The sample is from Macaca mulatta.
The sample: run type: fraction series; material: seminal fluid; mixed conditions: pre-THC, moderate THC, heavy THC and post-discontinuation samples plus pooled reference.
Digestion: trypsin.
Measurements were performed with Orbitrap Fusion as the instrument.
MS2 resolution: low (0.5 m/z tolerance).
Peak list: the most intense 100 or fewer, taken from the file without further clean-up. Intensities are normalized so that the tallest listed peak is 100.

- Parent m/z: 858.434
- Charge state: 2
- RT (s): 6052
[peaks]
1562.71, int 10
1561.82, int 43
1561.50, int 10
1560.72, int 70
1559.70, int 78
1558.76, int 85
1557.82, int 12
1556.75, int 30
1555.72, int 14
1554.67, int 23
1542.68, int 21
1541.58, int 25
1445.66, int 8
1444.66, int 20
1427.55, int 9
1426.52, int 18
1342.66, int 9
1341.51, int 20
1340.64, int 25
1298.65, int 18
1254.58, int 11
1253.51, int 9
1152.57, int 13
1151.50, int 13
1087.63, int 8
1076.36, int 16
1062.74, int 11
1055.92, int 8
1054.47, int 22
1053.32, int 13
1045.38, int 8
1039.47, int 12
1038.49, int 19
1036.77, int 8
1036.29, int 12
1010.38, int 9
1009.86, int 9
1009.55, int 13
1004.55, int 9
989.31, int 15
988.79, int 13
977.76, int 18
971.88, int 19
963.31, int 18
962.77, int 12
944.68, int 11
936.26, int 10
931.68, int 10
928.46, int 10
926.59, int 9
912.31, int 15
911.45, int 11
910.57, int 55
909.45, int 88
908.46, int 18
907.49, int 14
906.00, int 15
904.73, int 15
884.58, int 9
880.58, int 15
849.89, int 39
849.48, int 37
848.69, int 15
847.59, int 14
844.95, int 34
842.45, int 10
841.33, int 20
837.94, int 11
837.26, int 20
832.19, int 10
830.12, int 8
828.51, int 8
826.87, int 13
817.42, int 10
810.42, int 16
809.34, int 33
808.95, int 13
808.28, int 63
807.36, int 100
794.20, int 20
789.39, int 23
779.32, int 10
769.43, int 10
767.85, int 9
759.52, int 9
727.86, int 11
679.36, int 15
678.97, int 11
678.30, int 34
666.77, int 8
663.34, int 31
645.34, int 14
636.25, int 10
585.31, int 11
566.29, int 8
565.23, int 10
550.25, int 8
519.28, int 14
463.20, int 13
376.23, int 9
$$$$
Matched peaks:
  565.23 y4
  678.30 y5
  807.36 y6
  1053.32 y8
  1253.51 y10
  1340.64 y11
  376.23 b1
  463.20 b2
  550.25 b3
  663.34 b4
  909.45 b6
  1038.49 b7
  1151.50 b8
  1298.65 b9
  645.34 b4-H2O
  849.48 precursor-H2O 2+
  808.28 y6 isotope
  910.57 b6 isotope
  1039.47 b7 isotope
  1341.51 y11 isotope
Putative peptide: [TMTpro]-ASSIMDELFQDR [99%]
Bonds covered: 8 of 11; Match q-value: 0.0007; Protein match: Clusterin (CLU, A0A5F7ZJ02); Protein's organism: Macaca mulatta; Order taken from the database: M5-D6, Q10-R12